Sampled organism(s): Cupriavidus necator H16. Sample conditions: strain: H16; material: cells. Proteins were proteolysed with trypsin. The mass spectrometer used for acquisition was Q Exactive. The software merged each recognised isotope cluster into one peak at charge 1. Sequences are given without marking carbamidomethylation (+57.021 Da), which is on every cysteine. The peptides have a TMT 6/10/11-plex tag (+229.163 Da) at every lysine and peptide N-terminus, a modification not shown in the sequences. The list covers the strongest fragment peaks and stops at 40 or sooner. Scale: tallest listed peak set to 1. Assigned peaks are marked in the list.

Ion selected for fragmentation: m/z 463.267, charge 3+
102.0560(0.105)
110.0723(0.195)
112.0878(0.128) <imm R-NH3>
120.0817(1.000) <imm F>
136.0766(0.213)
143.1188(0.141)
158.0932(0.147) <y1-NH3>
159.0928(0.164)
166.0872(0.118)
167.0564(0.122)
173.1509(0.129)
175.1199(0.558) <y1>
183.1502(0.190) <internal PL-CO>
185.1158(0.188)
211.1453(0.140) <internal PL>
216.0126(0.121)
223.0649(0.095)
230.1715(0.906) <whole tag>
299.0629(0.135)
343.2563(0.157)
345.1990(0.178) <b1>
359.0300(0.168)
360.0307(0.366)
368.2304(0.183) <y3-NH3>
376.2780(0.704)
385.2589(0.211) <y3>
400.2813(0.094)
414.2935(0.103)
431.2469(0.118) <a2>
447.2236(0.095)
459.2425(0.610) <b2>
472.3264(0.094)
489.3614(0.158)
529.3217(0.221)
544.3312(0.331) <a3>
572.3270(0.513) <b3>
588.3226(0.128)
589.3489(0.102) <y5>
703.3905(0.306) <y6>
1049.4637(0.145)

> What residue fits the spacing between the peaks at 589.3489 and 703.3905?
A difference of 114.0416 is observed; it matches asparagine (N), residue mass 114.0429.

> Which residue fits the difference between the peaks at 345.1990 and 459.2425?
Gap of 114.0435 observed, consistent with residue mass 114.0429 for asparagine (N).

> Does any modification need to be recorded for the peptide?
No reportable modification.

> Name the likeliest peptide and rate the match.
DNLINGFPLR
Match confidence: firm
Other candidates: -

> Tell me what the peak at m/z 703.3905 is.
The signal at m/z 703.3905 is annotated y6: the last 6 residues (NGFPLR), charge 1+.